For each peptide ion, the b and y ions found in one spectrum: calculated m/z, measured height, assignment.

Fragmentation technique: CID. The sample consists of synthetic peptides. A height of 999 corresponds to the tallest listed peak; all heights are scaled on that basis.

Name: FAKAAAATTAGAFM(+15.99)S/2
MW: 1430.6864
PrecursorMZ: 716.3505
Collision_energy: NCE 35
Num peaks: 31
219.113 12 b2
253.085 184 y2
316.182 19 b7^2
347.208 57 b3
400.154 411 y3
417.229 9 b9^2
418.245 119 b4
471.191 105 y4
481.259 40 b11^2
489.282 336 b5
528.212 375 y5
560.319 569 b6
590.311 157 b13^2
599.249 370 y6
607.298 162 y13^2
631.356 999 b7
663.829 287 b14^2
700.297 605 y7
732.404 372 b8
801.345 816 y8
833.452 291 b9
872.382 489 y9
904.489 667 b10
943.419 415 y10
961.510 198 b11
1014.456 162 y11
1032.547 666 b12
1085.493 149 y12
1179.616 566 b13
1213.588 44 y13
1284.625 1 y14

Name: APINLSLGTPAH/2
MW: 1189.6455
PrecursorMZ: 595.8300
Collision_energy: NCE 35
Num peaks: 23
169.097 8 b2
227.114 46 y2
282.181 79 b3
298.164 8 y6^2
324.167 584 y3
396.224 141 b4
398.222 4 y8^2
425.214 203 y4
455.243 4 y9^2
482.236 513 y5
509.308 377 b5
511.785 37 y10^2
560.311 406 y11^2
682.352 999 y7
709.424 182 b7
766.446 84 b8
795.436 277 y8
867.493 116 b9
909.479 436 y9
964.546 14 b10
1022.563 145 y10
1035.583 107 b11
1119.616 4 y11

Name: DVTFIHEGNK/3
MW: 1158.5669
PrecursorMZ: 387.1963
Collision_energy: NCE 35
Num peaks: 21
131.081 1 y2^2
147.113 22 y1
215.103 999 b2
224.114 5 y4^2
261.156 8 y2
292.643 74 y5^2
316.150 93 b3
318.177 27 y3
349.185 317 y6^2
447.220 77 y4
450.217 4 b8^2
463.219 12 b4
473.243 244 y8^2
507.238 68 b9^2
522.777 27 y9^2
576.303 4 b5
584.279 42 y5
697.363 50 y6
713.362 1 b6
842.404 1 b7
844.431 4 y7

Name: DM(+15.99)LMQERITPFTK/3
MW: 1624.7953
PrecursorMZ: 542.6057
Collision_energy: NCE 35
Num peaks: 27
246.644 6 y4^2
248.160 4 y2
263.070 131 b2
297.168 4 y5^2
376.154 70 b3
395.229 10 y3
431.761 19 y7^2
460.702 10 b7^2
492.282 52 y4
496.282 51 y8^2
507.194 28 b4
517.244 45 b8^2
560.311 129 y9^2
567.768 20 b9^2
593.329 17 y5
616.294 4 b10^2
625.832 462 y10^2
635.253 9 b5
682.374 999 y11^2
689.828 3 b11^2
706.413 10 y6
740.352 9 b12^2
755.891 9 y12^2
764.295 4 b6
862.515 1 y7
920.396 3 b7
1134.528 3 b9

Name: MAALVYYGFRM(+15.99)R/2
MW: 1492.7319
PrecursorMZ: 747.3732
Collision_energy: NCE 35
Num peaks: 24
274.122 999 b3
322.154 177 y2
387.206 850 b4
423.208 48 y6^2
478.255 57 y3
486.274 749 b5
504.740 144 y7^2
554.274 318 y8^2
610.816 232 y9^2
625.324 141 y4
646.334 191 y10^2
649.338 757 b6
660.317 44 b11^2
682.345 622 y5
812.401 264 b7
845.409 231 y6
869.423 133 b8
1008.472 471 y7
1016.491 84 b9
1107.540 190 y8
1172.592 706 b10
1220.625 35 y9
1291.662 6 y10
1319.628 570 b11

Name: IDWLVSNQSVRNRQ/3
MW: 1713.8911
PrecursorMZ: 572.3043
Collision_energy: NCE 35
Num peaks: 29
209.114 1 y3^2
229.118 66 b2
287.164 6 y4^2
303.178 2 y2
336.699 19 y5^2
380.215 27 y6^2
415.198 157 b3
417.220 7 y3
444.244 81 y7^2
501.265 142 y8^2
528.282 145 b4
544.781 887 y9^2
594.316 814 y10^2
627.350 129 b5
649.846 5 b11^2
650.858 309 y11^2
672.390 2 y5
706.868 3 b12^2
714.382 26 b6
743.897 999 y12^2
759.422 2 y6
784.918 122 b13^2
801.411 236 y13^2
828.425 11 b7
887.481 1 y7
956.484 5 b8
1001.523 1 y8
1043.516 3 b9
1142.584 1 b10